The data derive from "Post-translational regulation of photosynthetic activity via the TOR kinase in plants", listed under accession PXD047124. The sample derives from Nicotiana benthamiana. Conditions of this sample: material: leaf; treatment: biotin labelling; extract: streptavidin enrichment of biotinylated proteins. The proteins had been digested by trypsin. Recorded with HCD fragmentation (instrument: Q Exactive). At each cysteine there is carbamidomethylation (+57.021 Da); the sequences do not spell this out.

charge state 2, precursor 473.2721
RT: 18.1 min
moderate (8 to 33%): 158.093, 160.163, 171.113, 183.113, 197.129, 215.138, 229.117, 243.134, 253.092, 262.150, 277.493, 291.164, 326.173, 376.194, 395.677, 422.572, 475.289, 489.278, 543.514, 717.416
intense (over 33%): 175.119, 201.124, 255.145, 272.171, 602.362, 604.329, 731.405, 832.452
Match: LTEILNSR (confident, 99%)
Modifications: none; Chemical formula: C40H72N12O14; Monoisotopic mass: 944.5291 Da; Error: +0.6 ppm; Intensity explained: 45%; Bonds covered: 7 of 7; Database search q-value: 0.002; Observed mass: 944.530 Da
Fragment ions: y1-NH3 (158.093) | y1 (175.119) | b2-H2O (197.129) | b2 (215.138) | internal-EI (243.134) | y2 (262.150) | b3-H2O (326.173) | y3 (376.194) | y4 (489.278) | y5 (602.362) | y6 (731.405) | y7 (832.452)